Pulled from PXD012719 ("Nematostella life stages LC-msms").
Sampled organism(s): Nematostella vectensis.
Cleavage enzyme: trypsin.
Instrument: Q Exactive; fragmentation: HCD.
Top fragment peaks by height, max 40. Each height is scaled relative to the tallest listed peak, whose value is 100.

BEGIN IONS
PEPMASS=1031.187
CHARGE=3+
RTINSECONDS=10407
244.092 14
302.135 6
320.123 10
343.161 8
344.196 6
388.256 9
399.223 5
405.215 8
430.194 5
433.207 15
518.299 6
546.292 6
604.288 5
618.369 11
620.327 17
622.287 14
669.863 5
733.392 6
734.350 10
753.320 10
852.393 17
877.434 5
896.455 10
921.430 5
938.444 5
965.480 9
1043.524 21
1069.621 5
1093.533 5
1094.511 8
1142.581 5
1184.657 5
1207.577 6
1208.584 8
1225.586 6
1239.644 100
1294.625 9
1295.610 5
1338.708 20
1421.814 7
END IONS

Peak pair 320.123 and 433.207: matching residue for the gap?
Subtraction gives 113.084, which matches the residue mass of leucine or isoleucine (L/I) (113.084).

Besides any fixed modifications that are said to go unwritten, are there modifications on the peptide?
None.

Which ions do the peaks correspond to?
388.256,y3
618.369,y5
733.392,y6
896.455,y7
1043.524,y8
1142.581,y9
1239.644,y10
620.327,y10²⁺
1338.708,y11
669.863,y11²⁺
320.123,b3
433.207,b4
546.292,b5
734.350,b7
938.444,b9
1225.586,b12
1094.511,b11-H2O
1207.577,b12-H2O
1294.625,b13-H2O
405.215,a4
518.299,a5
244.092,internal-DQ
302.135,internal-SVD
343.161,internal-VDQ
344.196,internal-PVF
399.223,internal-DGIL
430.194,internal-SVDQ
622.287,internal-PVFYD
1208.584,b12-H2O iso1

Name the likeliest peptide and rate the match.
1. FDGILGMGFSSISVDQVVPVFYDMVLQK - 99%

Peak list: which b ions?
b3, b4, b5, b7, b9 and b12.

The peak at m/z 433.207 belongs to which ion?
The peak at m/z 433.207 is assigned to b4, which represents the first 4 residues (FDGI), charge 1+.

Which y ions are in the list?
y3, y5, y6, y7, y8, y9, y10 and y11.

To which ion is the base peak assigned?
The signal at m/z 1239.644 corresponds to y10, namely the last 10 residues (PVFYDMVLQK), charge 1+.